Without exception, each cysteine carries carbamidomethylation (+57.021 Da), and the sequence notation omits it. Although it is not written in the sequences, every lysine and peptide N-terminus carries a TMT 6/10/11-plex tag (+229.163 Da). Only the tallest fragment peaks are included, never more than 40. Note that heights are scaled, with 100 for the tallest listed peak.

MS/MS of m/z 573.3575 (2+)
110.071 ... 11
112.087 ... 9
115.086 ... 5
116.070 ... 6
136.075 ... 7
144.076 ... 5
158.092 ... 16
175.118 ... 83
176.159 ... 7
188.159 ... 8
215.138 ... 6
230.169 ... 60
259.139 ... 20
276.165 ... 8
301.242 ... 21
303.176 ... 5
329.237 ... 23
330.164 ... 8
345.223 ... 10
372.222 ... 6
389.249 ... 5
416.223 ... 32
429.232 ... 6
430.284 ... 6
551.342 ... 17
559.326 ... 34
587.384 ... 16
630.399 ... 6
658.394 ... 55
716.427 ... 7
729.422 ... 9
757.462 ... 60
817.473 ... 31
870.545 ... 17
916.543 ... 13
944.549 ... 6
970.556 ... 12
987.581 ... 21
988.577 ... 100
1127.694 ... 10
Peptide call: VTEVVITR
Assignment confidence: almost certain
Chemical formula: C48[13C]4H93N12[15N]O15; Matched intensity: 64%; Bond coverage: 7 of 7; Organism: Nematostella vectensis; Neutral mass: 1144.700 Da
Ions assigned: 112.087 (Imm-R-NH3); 158.092 (y(1)-NH3); 175.118 (y(1)); 215.138 (int(IT)); 230.169 (cleaved tag); 259.139 (y(2)-NH3); 276.165 (y(2)); 301.242 (a(1)); 329.237 (b(1)); 330.164 (int(TEV)); 372.222 (y(3)-NH3); 389.249 (y(3)); 429.232 (int(TEVV)); 430.284 (b(2)); 559.326 (b(3)); 587.384 (y(5)); 630.399 (a(4)); 658.394 (b(4)); 716.427 (y(6)); 757.462 (b(5)); 817.473 (y(7)); 870.545 (b(6))

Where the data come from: The sample was sourced from Nematostella vectensis. Recorded for this sample: material: decellularized mesoglea (extracellular matrix). The protease used was trypsin. The data come from Q Exactive.